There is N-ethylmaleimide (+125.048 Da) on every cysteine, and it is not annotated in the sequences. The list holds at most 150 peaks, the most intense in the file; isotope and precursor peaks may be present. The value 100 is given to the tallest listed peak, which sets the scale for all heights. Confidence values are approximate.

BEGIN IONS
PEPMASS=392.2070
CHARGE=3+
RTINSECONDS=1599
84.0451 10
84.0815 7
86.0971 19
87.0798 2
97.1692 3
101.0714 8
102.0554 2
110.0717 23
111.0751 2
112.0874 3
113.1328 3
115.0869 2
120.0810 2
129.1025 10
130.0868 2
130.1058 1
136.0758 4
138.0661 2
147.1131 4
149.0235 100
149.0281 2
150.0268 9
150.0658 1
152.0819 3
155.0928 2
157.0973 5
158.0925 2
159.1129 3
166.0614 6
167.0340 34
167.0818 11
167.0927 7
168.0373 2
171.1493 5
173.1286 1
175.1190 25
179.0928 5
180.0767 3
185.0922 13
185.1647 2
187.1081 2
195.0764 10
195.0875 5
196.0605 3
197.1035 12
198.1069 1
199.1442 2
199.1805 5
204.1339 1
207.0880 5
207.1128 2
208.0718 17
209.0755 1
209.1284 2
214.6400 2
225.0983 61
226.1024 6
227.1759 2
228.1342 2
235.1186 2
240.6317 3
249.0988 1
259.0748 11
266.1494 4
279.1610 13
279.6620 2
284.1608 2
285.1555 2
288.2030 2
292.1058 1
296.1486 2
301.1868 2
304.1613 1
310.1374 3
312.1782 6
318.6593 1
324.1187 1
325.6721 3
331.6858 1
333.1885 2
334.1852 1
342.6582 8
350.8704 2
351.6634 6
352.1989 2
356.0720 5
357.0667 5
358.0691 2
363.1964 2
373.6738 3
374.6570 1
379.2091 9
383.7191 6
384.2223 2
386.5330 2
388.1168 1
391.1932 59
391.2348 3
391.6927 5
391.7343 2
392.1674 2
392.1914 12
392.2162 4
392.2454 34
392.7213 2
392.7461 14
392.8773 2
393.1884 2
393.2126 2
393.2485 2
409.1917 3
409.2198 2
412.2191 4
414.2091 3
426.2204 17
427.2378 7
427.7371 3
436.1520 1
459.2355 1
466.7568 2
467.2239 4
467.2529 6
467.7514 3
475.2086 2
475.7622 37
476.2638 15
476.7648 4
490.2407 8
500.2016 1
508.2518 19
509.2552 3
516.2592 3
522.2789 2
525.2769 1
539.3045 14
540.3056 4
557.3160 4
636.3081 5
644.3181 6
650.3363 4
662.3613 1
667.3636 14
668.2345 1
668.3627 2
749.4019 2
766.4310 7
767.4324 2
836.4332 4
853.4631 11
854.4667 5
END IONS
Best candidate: SHPSVQLNHR - near certain
Modifications: none
Explained intensity: 45%
Bond coverage: 9 of 9
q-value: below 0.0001
Source protein: RNA-binding protein 4F (Rnp4F, Q9W4D2)
Position in protein: 430-439
Order not fixed by the main ion series: none
Fragment annotation: y1+ at 175.1190, y2+ at 312.1782, y3+ at 426.2204, y4+ at 539.3045, y5+ at 667.3636, y5++ at 334.1852, y6+ at 766.4310, y6++ at 383.7191, y7+ at 853.4631, y7++ at 427.2378, y8++ at 475.7622, y9+++ at 363.1964, b2+ at 225.0983, b5+ at 508.2518, b6+ at 636.3081, b6++ at 318.6593, y1-NH3+ at 158.0925, y3-NH3+ at 409.1917, y4-NH3+ at 522.2789, y5-NH3+ at 650.3363, y5-NH3++ at 325.6721, y7-NH3+ at 836.4332, y8-H2O++ at 466.7568, y8-NH3++ at 467.2529, b2-H2O+ at 207.0880, b5-H2O+ at 490.2407, a2+ at 197.1035, parent-NH3+++ at 386.5330, internal PS-CO at 157.0973, internal SV-CO at 159.1129, internal PS-H2O at 167.0818, internal PS at 185.0922, internal SV at 187.1081, internal VQ at 228.1342, internal HP at 235.1186, internal PSV-H2O at 266.1494, internal PSV at 284.1608, internal PSVQ at 412.2191, imm Q-NH3 at 84.0451, imm L/I at 86.0971, imm Q at 101.0714, imm H at 110.0717, imm R-NH3 at 112.0874, imm H isotope at 111.0751, a2+ isotope at 198.1069, b2+ isotope at 226.1024, y6++ isotope at 384.2223, y7++ isotope at 427.7371, y8-NH3++ isotope at 467.7514, y8++ isotope at 476.2638, y8++ 2nd isotope at 476.7648, b5+ isotope at 509.2552, y4+ isotope at 540.3056, y5+ isotope at 668.3627, y6+ isotope at 767.4324, y7+ isotope at 854.4667

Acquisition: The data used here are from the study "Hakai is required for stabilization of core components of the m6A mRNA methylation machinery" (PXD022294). Sample from Drosophila melanogaster. S2R+ cells depleted by dsRNA over 6 days, MG132 for 6 h before RIPA lysis; SILAC heavy/light lysates mixed 1:1, in-gel trypsin digestion, C18 StageTips; LC-MS/MS on Q Exactive Plus, MaxQuant quantification. Experimental condition: strain: S2R+; material: cells; genotype: control knockdown (lacZ dsRNA). Proteolysis was carried out with trypsin. Data were collected with HCD fragmentation on Q Exactive Plus.